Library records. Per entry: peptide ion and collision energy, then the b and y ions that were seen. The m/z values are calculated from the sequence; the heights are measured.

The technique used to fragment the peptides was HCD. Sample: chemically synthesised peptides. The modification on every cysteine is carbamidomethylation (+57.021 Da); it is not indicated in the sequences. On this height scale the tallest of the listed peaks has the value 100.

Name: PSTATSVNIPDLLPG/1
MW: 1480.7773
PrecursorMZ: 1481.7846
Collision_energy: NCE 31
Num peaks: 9
357.177 13 b4
458.225 24 b5
545.257 14 b6
644.325 20 b7
758.368 53 b8
871.452 100 b9
1083.532 9 b11
1196.616 23 b12
1309.700 16 b13

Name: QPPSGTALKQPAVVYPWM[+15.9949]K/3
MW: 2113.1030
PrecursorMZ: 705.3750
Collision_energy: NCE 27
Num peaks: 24
147.113 7 y1
226.119 5 b2
289.144 3 y4^2
294.148 12 y2
370.675 5 y5^2
440.748 9 b9^2
480.228 6 y3
553.789 46 y9^2
577.280 100 y4
681.866 8 y11^2
738.408 3 y12^2
740.344 57 y5
752.394 5 b8
773.926 5 y13^2
824.450 5 y14^2
839.412 60 y6
852.961 9 y15^2
880.489 7 b9
896.477 12 y16^2
938.480 43 y7
945.003 63 y17^2
1009.518 14 y8
1106.570 77 y9
1234.629 5 y10

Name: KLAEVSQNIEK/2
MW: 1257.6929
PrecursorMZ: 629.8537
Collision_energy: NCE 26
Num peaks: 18
147.113 23 y1
242.186 15 b2
276.155 23 y2
313.223 8 b3
389.239 5 y3
442.266 10 b4
503.282 8 y4
541.334 21 b5
556.801 5 b10^2
628.366 5 b6
718.373 31 y6
817.441 28 y7
870.468 23 b8
946.484 26 y8
983.552 33 b9
1017.521 100 y9
1112.595 36 b10
1130.605 59 y10

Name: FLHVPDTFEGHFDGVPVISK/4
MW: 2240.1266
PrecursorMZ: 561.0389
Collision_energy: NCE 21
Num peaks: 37
147.113 2 y1
234.145 4 y2
272.179 100 y5^2
347.229 7 y3
350.224 1 y7^2
355.187 12 b6^2
398.219 7 b3
405.711 14 b7^2
446.297 5 y4
477.914 9 y13^3
479.245 6 b8^2
497.287 19 b4
511.596 6 y14^3
533.912 6 b14^3
543.350 80 y5
543.766 3 b9^2
549.801 2 y10^2
566.935 2 b15^3
578.311 12 y11^2
582.290 7 y16^3
640.807 2 b11^2
642.833 47 y12^2
660.999 2 y18^3
698.693 3 y19^3
699.014 6 b19^3
709.367 9 b6
716.367 33 y13^2
766.891 15 y14^2
771.854 2 b13^2
800.365 90 b14^2
810.414 15 b7
814.467 2 y8
824.404 4 y15^2
849.899 60 b15^2
872.931 2 y16^2
957.483 1 b8
961.535 2 y9

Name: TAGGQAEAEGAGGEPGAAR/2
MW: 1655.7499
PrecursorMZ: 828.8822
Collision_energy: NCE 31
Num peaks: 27
173.092 16 b2
175.119 12 y1
230.114 5 b3
246.156 8 y2
287.135 7 b4
317.193 3 y3
374.215 3 y4
415.194 13 b5
471.267 97 y5
486.231 12 b6
600.310 6 y6
615.273 9 b7
657.331 14 y7
686.310 7 b8
714.353 56 y8
785.390 20 y9
815.353 3 b9
842.411 100 y10
872.374 2 b10
943.412 2 b11
971.454 56 y11
1042.491 77 y12
1171.534 48 y13
1242.571 47 y14
1370.630 3 y15
1427.651 2 y16
1484.672 6 y17

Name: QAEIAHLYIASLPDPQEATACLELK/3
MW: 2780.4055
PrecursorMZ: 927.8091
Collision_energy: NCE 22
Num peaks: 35
147.113 1 y1
260.197 2 y2
502.324 2 y4
520.282 4 b9^2
555.801 8 b10^2
581.792 5 y10^2
599.317 17 b11^2
630.319 42 y11^2
655.859 3 b12^2
662.354 4 y5
687.832 1 y12^2
733.391 4 y6
736.359 100 y13^2
761.899 3 b14^2
763.410 1 b7
792.901 9 y14^2
834.439 7 y7
836.417 3 y15^2
871.935 2 y16^2
905.476 9 y8
926.473 4 b8
928.477 87 y17^2
938.976 3 b17^2
974.494 1 b18^2
1025.018 1 b19^2
1034.519 6 y9
1039.557 5 b9
1110.594 8 b10
1162.577 4 y10
1197.626 9 b11
1259.630 16 y11
1310.710 16 b12
1374.657 4 y12
1471.710 56 y13
1522.790 6 b14

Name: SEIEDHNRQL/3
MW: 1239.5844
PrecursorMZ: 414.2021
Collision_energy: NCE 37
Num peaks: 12
132.102 13 y1
217.082 41 b2
330.166 2 b3
334.185 50 y5^2
391.699 18 y6^2
416.262 22 y3
456.220 17 y7^2
512.762 4 y8^2
530.305 100 y4
667.363 96 y5
782.390 60 y6
911.433 55 y7

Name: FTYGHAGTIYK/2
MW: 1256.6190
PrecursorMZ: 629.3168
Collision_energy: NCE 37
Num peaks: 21
147.113 81 y1
249.123 34 b2
310.176 100 y2
395.216 36 y7^2
423.260 10 y3
423.727 28 y8^2
505.259 19 y9^2
524.308 7 y4
555.783 11 y10^2
581.329 34 y5
606.267 16 b5
652.366 51 y6
677.304 16 b6
734.326 8 b7
789.425 19 y7
835.373 18 b8
846.447 37 y8
948.457 6 b9
1009.510 23 y9
1110.558 6 y10
1111.521 3 b10

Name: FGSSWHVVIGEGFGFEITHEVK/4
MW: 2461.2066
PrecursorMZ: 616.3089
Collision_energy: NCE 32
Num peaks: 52
147.113 35 y1
205.097 92 b2
246.181 41 y2
256.645 2 y4^2
292.129 5 b3
307.169 6 y5^2
351.653 27 b6^2
363.711 7 y6^2
375.224 15 y3
401.188 18 b7^2
428.232 13 y7^2
450.722 9 b8^2
501.766 28 y8^2
512.283 47 y4
530.277 51 y9^2
535.775 3 b10^2
600.296 6 b11^2
603.811 22 y10^2
613.330 88 y5
628.807 17 b12^2
632.322 42 y11^2
633.332 20 y17^3
695.358 7 y18^3
696.843 13 y12^2
702.299 25 b6
724.369 6 y19^3
725.354 69 y13^2
726.414 76 y6
730.852 9 b14^2
753.380 60 y20^3
772.387 40 y21^3
772.708 63 b21^3
781.896 43 y14^2
801.368 35 b7
831.430 24 y15^2
855.457 91 y7
880.965 10 y16^2
900.436 36 b8
949.494 11 y17^2
1002.525 40 y8
1013.520 18 b9
1042.534 5 y18^2
1059.547 100 y9
1070.542 6 b10
1199.584 6 b11
1256.606 24 b12
1263.637 20 y11
1392.679 3 y12
1403.674 2 b13
1449.701 16 y13
1460.696 4 b14
1562.785 3 y14

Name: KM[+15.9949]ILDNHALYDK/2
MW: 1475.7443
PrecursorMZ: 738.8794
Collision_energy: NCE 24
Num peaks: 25
147.113 15 y1
262.140 35 y2
276.138 15 b2
389.222 15 b3
425.203 40 y3
470.239 10 b8^2
502.306 15 b4
526.781 12 b9^2
538.287 15 y4
608.313 8 b10^2
609.324 10 y5
617.333 25 b5
665.827 60 b11^2
674.832 100 y11^2
731.376 5 b6
746.383 5 y6
860.426 38 y7
939.472 15 b8
975.453 25 y8
1052.556 25 b9
1088.537 35 y9
1201.621 40 y10
1215.619 12 b10
1330.646 8 b11
1348.657 22 y11

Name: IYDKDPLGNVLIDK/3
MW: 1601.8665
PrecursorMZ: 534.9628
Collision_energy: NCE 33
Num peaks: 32
147.113 27 y1
262.140 82 y2
277.155 21 b2
318.155 3 b5^2
366.682 17 b6^2
375.224 51 y3
392.182 5 b3
436.266 1 y8^2
451.735 2 b8^2
484.792 13 y9^2
488.308 71 y4
508.756 3 b9^2
520.277 5 b4
542.306 5 y10^2
558.290 3 b10^2
587.376 24 y5
606.353 27 y11^2
635.304 29 b5
663.867 35 y12^2
701.419 18 y6
732.356 35 b6
745.398 59 y13^2
758.441 99 y7
845.440 5 b7
871.525 11 y8
902.462 9 b8
968.578 100 y9
1016.505 13 b9
1083.604 32 y10
1115.573 6 b10
1211.699 3 y11
1228.657 4 b11

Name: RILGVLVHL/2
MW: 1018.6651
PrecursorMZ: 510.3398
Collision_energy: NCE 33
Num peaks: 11
132.102 2 y1
269.161 65 y2
326.729 2 b6^2
368.229 5 y3
440.298 2 b4
444.793 16 b8^2
481.313 1 y4
539.366 15 b5
652.450 45 b6
751.519 100 b7
888.578 1 b8

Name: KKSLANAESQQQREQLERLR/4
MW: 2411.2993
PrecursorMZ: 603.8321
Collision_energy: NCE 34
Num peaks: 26
129.102 63 b2^2
175.119 17 y1
222.656 5 y3^2
257.197 10 b2
288.203 2 y2
344.229 2 b3
407.748 6 y6^2
444.304 1 y3
495.274 1 y11^3
524.285 10 y12^3
528.350 1 b5
567.299 5 y13^3
590.978 5 y14^3
628.993 22 y15^3
652.672 38 y16^3
678.379 2 y10^2
690.366 23 y17^3
719.377 100 y18^3
742.408 2 y11^2
762.075 43 y19^3
785.924 18 y12^2
850.445 13 y13^2
885.964 10 y14^2
942.985 12 y15^2
978.504 17 y16^2
1078.562 6 y18^2